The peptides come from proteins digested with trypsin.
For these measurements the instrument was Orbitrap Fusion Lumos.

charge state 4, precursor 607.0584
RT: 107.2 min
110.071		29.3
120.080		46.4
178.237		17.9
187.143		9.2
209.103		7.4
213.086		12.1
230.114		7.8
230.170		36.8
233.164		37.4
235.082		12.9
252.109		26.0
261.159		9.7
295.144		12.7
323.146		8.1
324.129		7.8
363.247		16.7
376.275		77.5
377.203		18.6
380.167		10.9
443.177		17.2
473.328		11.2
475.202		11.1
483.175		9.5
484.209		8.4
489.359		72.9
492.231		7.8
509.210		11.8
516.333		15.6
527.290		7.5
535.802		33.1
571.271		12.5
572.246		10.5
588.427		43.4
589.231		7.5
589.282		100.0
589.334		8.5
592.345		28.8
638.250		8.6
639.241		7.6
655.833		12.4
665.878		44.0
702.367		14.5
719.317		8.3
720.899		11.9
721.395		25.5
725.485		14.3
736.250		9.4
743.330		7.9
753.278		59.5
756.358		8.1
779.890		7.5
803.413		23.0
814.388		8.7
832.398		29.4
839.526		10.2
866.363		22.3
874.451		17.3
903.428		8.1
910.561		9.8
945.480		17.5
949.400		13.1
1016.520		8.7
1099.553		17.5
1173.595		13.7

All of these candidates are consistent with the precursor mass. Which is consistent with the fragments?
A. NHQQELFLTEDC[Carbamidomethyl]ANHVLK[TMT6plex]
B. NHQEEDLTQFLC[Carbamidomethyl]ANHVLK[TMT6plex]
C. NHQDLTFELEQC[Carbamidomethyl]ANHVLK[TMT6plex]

Which one? B, NHQEEDLTQFLC[Carbamidomethyl]ANHVLK[TMT6plex].

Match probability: 0.99
Assignments:
110.071 → H immonium
120.080 → F immonium
230.114 → internal TQ
230.170 → intact tag
233.164 → internal FL-CO
235.082 → b2-NH3
252.109 → b2
261.159 → internal FL
323.146 → internal ANH
363.247 → y4++
376.275 → y1
380.167 → b3
475.202 → b8-H2O++
483.175 → internal C[Carbamidomethyl]ANH
484.209 → b8++
489.359 → y2
509.210 → b4
527.290 → y7-NH3++
535.802 → y7++
588.427 → y3
592.345 → y8++
638.250 → b5
665.878 → y9++
721.395 → y10-NH3++
725.485 → y4
736.250 → b6-NH3
753.278 → b6
839.526 → y5
866.363 → b7
910.561 → y6
949.400 → b8-H2O